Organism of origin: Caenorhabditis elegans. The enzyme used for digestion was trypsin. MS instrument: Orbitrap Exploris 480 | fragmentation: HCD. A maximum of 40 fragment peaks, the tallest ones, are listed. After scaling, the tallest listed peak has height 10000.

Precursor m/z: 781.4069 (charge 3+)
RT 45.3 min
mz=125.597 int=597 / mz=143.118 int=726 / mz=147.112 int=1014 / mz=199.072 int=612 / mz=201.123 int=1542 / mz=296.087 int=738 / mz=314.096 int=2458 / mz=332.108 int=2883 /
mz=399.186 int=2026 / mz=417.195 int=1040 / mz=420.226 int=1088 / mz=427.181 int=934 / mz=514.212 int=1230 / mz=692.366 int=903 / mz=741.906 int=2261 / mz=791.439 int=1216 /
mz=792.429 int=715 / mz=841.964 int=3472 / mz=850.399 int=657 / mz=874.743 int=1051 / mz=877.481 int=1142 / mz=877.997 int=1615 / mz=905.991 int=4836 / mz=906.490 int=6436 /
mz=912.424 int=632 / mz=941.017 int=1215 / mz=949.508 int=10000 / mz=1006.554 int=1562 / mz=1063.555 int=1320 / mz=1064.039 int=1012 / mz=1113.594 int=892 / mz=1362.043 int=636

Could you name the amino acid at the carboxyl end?
Lysine (K).

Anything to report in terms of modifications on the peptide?
Yes, the peptide carries carbamidomethylation on C20.

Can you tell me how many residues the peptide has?
22 residues in total.

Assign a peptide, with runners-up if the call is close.
ESDISGATVVNRPPIASLDC(+57.02)LK (confidence 99%)

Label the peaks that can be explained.
- y1, 147.112
- b2-H2O, 199.072
- internal IS, 201.123
- b3-H2O, 314.096
- b3, 332.108
- y3, 420.226
- b4-H2O, 427.181
- b5-H2O, 514.212
- y12^2, 692.366
- y13^2, 741.906
- y14^2, 791.439
- y15^2, 841.964
- y16^2, 877.481
- y17^2, 905.991
- y17^2 M+1, 906.490
- y18^2, 949.508
- y20^2, 1063.555
- y10, 1113.594

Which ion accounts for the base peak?
m/z: 949.508 | Ion: y18^2 | Description: the last 18 residues (SGATVVNRPPIASLDCLK), charge 2+